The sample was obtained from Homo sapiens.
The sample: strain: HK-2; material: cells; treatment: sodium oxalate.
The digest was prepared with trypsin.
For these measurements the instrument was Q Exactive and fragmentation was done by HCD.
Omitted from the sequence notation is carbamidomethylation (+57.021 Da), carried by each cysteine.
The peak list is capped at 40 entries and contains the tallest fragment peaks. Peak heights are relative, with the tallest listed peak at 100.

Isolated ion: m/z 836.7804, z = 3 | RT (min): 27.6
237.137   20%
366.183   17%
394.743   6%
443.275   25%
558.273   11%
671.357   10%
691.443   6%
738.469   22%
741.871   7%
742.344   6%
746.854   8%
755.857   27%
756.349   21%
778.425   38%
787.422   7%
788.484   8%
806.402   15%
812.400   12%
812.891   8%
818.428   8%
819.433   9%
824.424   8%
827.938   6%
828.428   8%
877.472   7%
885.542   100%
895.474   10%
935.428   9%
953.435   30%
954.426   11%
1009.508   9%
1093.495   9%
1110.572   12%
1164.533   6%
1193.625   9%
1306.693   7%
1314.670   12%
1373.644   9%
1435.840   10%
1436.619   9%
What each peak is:
y8 885.54
b8 953.44
b13(2+) 755.86
y8(2+) 443.28
b14(2+) 812.40
internal PPPEH 558.27
internal PPPEHI 671.36
b8-H2O 935.43
b12 1373.64
y7 788.48
b13-H2O(2+) 746.85
y7(2+) 394.74
y6 691.44
Rank 1: ELSHEDLEPPPEHIPPPPRPPK
Est. probability: 60%
Neutral mass: 2507.319 Da